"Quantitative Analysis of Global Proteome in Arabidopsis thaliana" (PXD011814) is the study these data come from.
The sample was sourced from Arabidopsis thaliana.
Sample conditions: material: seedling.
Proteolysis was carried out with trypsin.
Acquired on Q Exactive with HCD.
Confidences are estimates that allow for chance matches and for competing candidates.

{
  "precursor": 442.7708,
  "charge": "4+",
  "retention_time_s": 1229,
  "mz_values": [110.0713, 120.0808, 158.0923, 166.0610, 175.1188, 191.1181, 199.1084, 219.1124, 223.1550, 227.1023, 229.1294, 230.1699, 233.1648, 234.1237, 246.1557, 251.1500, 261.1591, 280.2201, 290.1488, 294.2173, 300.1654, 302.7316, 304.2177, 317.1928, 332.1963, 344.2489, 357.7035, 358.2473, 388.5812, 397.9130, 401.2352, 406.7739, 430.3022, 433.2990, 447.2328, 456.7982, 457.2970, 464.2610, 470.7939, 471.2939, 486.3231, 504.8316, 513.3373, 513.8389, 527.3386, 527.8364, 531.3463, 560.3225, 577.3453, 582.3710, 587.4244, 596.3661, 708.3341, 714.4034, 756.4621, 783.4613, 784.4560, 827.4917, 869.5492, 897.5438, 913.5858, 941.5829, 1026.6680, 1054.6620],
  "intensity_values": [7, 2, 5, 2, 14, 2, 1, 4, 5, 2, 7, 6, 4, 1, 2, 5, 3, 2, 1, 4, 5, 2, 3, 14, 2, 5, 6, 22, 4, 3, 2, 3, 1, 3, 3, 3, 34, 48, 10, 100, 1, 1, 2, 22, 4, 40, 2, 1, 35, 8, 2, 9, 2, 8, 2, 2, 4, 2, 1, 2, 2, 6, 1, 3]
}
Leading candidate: [+229.1629]-K[+229.1629]QPEIHLFAAR (high, 99%)
Modifications: a TMT 6/10/11-plex tag on the N-terminus and a TMT 6/10/11-plex tag on K1
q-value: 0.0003
Measured neutral mass: 1767.054 Da
Labelled peaks: 175.1188: y1 +R, 246.1557: y2 +A, 317.1928: y3 +A, 464.2610: y4 +F, 577.3453: y5 +L, 714.4034: y6 +H, 357.7035: y6(2+), 827.4917: y7 +I, 587.4244: b1 +[+229.1629]-K[+229.1629], 294.2173: b1(2+), 358.2473: b2(2+) +Q, 406.7739: b3(2+) +P, 941.5829: b4 +E, 471.2939: b4(2+), 1054.6620: b5 +I, 527.8364: b5(2+), 596.3661: b6(2+) +H, 397.9130: b6(3+), 158.0923: y1-NH3, 229.1294: y2-NH3, 300.1654: y3-NH3, 447.2328: y4-NH3, 560.3225: y5-NH3, 913.5858: a4, 1026.6680: a5, 191.1181: internal FA-CO, 199.1084: internal PE-CO, 219.1124: internal FA, 223.1550: internal IH-CO, 227.1023: internal PE, 233.1648: internal LF-CO, 251.1500: internal IH, 261.1591: internal LF, 290.1488: internal FAA, 332.1963: internal LFA, 110.0713: H immonium, 120.0808: F immonium, 230.1699: tag ion